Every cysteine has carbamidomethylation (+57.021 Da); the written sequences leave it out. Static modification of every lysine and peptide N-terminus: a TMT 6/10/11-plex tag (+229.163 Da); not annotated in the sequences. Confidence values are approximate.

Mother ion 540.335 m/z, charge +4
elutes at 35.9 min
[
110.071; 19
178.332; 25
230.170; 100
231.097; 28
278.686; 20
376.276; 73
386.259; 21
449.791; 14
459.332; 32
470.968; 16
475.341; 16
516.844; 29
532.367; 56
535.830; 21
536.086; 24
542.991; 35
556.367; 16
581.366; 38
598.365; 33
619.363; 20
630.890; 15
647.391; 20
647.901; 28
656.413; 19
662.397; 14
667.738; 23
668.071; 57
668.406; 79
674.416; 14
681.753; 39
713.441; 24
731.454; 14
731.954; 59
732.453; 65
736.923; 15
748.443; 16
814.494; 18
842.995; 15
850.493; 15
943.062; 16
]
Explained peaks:
376.276  y1
475.341  y2
532.367  y3
647.391  y4
748.443  y5
736.923  y12 2+
449.791  b4 2+
656.413  b8 2+
470.968  b9 3+
542.991  b11 3+
598.365  b7-NH3 2+
647.901  b8-NH3 2+
535.830  prec-H2O 4+
536.086  prec-NH3 4+
230.170  whole tag
Rank 1: VKPDRTGVVTDGVK
Confidence: 0.99
Modifications: only the fixed ones; Chemical formula: C87[13C]12H171N22[15N]3O27; Share of listed intensity explained: 41%; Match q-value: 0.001; Source protein: Electron transfer flavoprotein subunit beta (ETFB, P38117); Location: 22-35; Protein's organism: Homo sapiens; Order taken from the database: V1-K2, P3-D4, R5-V8

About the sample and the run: Species sampled: Homo sapiens. Sample conditions: material: cultured cells. Protease: trypsin. How were the spectra acquired? On Orbitrap Fusion Lumos, using HCD.